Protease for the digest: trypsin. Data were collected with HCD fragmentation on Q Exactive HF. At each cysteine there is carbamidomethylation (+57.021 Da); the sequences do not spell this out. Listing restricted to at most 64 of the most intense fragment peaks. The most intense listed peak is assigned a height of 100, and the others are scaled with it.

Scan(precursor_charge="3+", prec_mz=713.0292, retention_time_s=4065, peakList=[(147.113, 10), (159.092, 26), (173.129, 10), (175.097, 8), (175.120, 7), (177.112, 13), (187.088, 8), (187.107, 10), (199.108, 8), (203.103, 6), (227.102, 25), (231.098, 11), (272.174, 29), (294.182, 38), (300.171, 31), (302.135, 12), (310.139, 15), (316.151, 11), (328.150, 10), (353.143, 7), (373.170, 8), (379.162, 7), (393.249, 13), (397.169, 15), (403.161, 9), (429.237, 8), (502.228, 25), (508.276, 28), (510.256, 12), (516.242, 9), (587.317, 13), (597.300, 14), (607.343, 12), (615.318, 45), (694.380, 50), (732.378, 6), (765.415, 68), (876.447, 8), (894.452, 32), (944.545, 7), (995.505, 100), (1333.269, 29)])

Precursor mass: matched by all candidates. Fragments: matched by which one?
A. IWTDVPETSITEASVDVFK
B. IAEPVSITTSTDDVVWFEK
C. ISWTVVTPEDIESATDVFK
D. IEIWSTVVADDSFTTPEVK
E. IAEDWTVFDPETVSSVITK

IWTDVPETSITEASVDVFK, choice A. Matched ions (b and y): 12 for A, 1 for B, 5 for C, 1 for D and 1 for E.

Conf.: high
Assigned peaks:
* 147.113 = y1
* 294.182 = y2
* 393.249 = y3
* 508.276 = y4
* 607.343 = y5
* 694.380 = y6
* 765.415 = y7
* 894.452 = y8
* 995.505 = y9
* 300.171 = b2
* 516.242 = b4
* 615.318 = b5
* 876.447 = y8-H2O
* 597.300 = b5-H2O
* 272.174 = a2
* 587.317 = a5
* 187.107 = int(SV)
* 199.108 = int(PE-CO)
* 203.103 = int(ET-CO)
* 227.102 = int(PE)
* 231.098 = int(ET)
* 302.135 = int(TEA)
* 310.139 = int(PET-H2O)
* 316.151 = int(TDV)
* 328.150 = int(PET)
* 373.170 = int(ASVD)
* 403.161 = int(WTD)
* 502.228 = int(WTDV)
* 159.092 = immonium W